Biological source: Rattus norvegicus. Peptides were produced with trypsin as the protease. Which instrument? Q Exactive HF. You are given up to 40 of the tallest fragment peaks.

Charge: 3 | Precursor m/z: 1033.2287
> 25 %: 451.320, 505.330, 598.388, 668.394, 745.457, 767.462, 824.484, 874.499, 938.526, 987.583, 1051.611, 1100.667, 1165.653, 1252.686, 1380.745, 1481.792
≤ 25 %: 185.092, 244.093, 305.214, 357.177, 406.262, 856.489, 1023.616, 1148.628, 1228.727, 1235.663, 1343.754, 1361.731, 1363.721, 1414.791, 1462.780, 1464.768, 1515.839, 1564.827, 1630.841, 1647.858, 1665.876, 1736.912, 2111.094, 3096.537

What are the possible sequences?
[TMTpro]-TVYVGNLNSQTTTADQLLEFFK[TMTpro]
Certainty: near certain
Competing matches: none in contention

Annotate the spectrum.
DQ internal = 244.093, cleaved tag = 305.214, DQL internal = 357.177, b(1) = 406.262, y(1) = 451.320, b(2) = 505.330, y(2) = 598.388, b(3) = 668.394, y(3) = 745.457, b(4) = 767.462, b(5) = 824.484, y(4)-H2O = 856.489, y(4) = 874.499, b(6) = 938.526, y(5) = 987.583, a(7) = 1023.616, b(7) = 1051.611, y(6) = 1100.667, b(8)-NH3 = 1148.628, b(8) = 1165.653, y(7) = 1228.727, b(9)-NH3 = 1235.663, b(9) = 1252.686, y(8) = 1343.754, b(10)-NH3 = 1363.721, b(10) = 1380.745, y(9) = 1414.791, b(11)-NH3 = 1464.768, b(11) = 1481.792, y(10) = 1515.839, b(12)-H2O = 1564.827, b(13)-H2O = 1665.876, b(14)-H2O = 1736.912, b(17) = 2111.094

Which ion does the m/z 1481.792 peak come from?
m/z 1481.792 is identified as b(11), representing the first 11 residues (TVYVGNLNSQT), charge 1+.

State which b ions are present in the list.
b1, b2, b3, b4, b5, b6, b7, b8, b9, b10, b11 and b17.